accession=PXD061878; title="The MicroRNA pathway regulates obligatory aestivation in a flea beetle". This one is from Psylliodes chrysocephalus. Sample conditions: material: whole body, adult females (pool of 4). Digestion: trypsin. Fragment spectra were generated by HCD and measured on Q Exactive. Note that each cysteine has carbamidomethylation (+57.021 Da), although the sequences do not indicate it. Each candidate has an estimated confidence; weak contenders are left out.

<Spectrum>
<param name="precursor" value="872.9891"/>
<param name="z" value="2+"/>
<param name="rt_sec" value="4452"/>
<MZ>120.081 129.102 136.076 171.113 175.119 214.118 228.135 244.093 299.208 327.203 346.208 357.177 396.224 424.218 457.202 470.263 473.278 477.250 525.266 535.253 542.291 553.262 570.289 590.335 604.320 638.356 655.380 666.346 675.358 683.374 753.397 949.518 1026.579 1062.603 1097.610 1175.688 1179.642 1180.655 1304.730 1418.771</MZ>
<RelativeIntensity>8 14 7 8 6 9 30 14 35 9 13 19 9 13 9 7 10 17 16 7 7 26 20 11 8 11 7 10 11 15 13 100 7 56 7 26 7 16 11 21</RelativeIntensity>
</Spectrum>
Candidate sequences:
#1 IGGVNEILPVYLMAQK [near certain, 99%]
Chemical formula: C80H133N19O22S; Monoisotopic mass: 1743.9593 Da; Intensity explained: 84%; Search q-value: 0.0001; Observed mass: 1743.964 Da; Order taken from the database: I1-G2, P9-V10, A14-K16
Labelled peaks: {"346.208": "y3+", "477.250": "y4+", "590.335": "y5+", "753.397": "y6+", "949.518": "y8+", "1062.603": "y9+", "1175.688": "y10+", "1304.730": "y11+", "1418.771": "y12+", "171.113": "b2+", "228.135": "b3+", "327.203": "b4+", "570.289": "b6+", "683.374": "b7+", "129.102": "y1-H2O+", "424.218": "b5-NH3+", "553.262": "b6-NH3+", "666.346": "b7-NH3+", "299.208": "a4+", "542.291": "a6+", "655.380": "a7+", "214.118": "internal VN", "244.093": "internal NE", "357.177": "internal NEI", "470.263": "internal NEIL", "473.278": "internal LPVY", "604.320": "internal PVYLM", "675.358": "internal PVYLMA", "136.076": "immonium Y"}